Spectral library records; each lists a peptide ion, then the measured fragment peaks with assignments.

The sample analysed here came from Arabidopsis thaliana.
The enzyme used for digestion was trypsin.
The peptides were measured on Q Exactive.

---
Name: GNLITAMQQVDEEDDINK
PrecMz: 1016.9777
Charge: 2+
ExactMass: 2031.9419
mz: [147.113,172.072,175.119,197.130,199.180,215.139,226.119,240.134,244.113,257.161,261.155,273.119,285.155,285.188,311.172,341.182,353.218,370.245,374.242,386.203,388.164,398.240,412.221,422.202,439.229,457.238,482.263,489.266,499.285,535.281,552.312,570.324,604.292,684.343,701.358,733.339,829.427,834.461,844.361,861.398,862.378,872.430,885.974,894.971,903.479,956.551,977.406,981.541,1076.473,1096.564,1158.550,1170.633,1187.510,1204.531,1209.657,1297.580,1315.571,1332.587,1428.579,1463.631,1534.668,1580.842,1618.687,1635.715]
intensity: [54,333,62,37,49,46,53,56,56,108,147,38,564,38,36,36,70,64,42,52,38,68,38,60,86,41,41,115,71,41,71,77,121,49,42,99,56,56,45,39,147,43,166,96,653,43,339,112,284,63,36,83,183,259,89,47,228,299,41,467,445,99,86,1000]
assignment: ["y1","b2",null,"int(IT-H2O)",null,"int(IT)",null,null,null,"a3","y2",null,"b3",null,null,null,null,"a4","y3",null,"int(MQQ)","b4",null,null,null,null,"b5-NH3","y4","b5",null,"b6-H2O","b6","y5","b7-NH3","b7","y6","b8",null,"y7-H2O",null,"y7",null,null,null,null,null,"y8",null,"y9",null,null,null,"y10-NH3","y10",null,null,"y11-NH3","y11",null,"y12","y13",null,"y14-NH3","y14"]
Assignment confidence: very high

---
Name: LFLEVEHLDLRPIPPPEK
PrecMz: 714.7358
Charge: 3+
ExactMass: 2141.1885
mz: [147.112,157.133,159.090,175.118,185.128,201.123,213.087,215.139,230.114,233.165,243.134,245.076,261.159,300.153,329.181,331.197,360.153,373.208,378.166,390.202,421.208,470.261,478.776,480.329,501.268,523.821,567.313,609.310,622.348,628.018,658.369,663.346,677.040,706.407,708.379,743.377,761.917,770.924,776.431,788.448,798.896,820.460,836.419,866.944,875.498,884.985,941.523,956.555,958.529,979.961,988.576,998.543,1015.056,1046.640,1071.579,1096.561,1130.601,1144.605,1161.658,1184.656,1202.643,1259.652,1315.726,1485.756]
intensity: [184,352,74,137,144,92,84,196,92,653,312,131,486,112,86,91,105,126,81,74,78,200,92,77,92,744,547,162,120,262,91,177,160,354,131,945,78,312,124,231,302,505,75,109,167,721,1000,374,283,164,75,86,190,160,120,246,116,85,118,141,112,84,203,367]
assignment: ["y1",null,null,null,null,null,null,"int(LE-CO)",null,"a2","int(LE)",null,"b2",null,null,null,null,"y3",null,"int(FLE)","int(PPPE)","y4",null,"int(LRPI)",null,"y9++","y5",null,null,"y16+++",null,null,"y17+++","y12++",null,null,"y13-H2O++","y13++",null,"b13++",null,"y14++",null,null,null,"y15++","y16++",null,null,null,null,"b17++","y17++","y9",null,"b9",null,null,"y10",null,null,null,null,null]
Assignment confidence: very high

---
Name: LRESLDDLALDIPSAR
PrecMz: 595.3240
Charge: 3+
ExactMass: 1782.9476
mz: [141.102,143.118,147.113,157.134,159.082,173.128,175.119,177.101,185.091,185.127,199.181,201.123,202.161,205.097,207.112,215.624,229.119,230.112,232.142,233.159,246.154,261.157,270.193,300.156,304.128,322.188,333.187,399.237,413.214,415.206,430.241,448.748,457.751,471.749,474.087,480.254,510.303,520.946,543.325,588.345,599.352,658.352,661.371,674.723,696.370,714.379,735.412,770.379,771.435,774.441,816.439,829.406,842.478,860.927,876.405,900.438,942.491,962.490,985.526,989.489,1013.523,1026.510,1241.630,1332.757]
intensity: [32,59,26,65,41,55,86,28,39,62,27,157,20,27,31,46,106,35,59,57,23,30,39,89,56,45,54,28,80,74,875,27,29,42,26,34,34,31,501,51,35,655,44,31,39,104,39,132,346,68,34,1000,190,30,39,63,334,37,165,38,550,38,359,38]
assignment: [null,null,null,"int(LA-CO)",null,"int(SL-CO)","y1",null,"int(PS)","int(LA)",null,"int(SL)",null,null,"y4-NH3++","y4++","int(LD)",null,null,null,"y2",null,"b2","int(DLA)",null,null,"y3","b3","y4-NH3","b7++","y4",null,null,"b8++",null,null,null,null,"y5",null,"b5","y6",null,null,"b6-H2O","b6",null,null,"y7",null,null,"b7","y8",null,null,null,"b8",null,"a9",null,"b9",null,"b11",null]
Assignment confidence: very high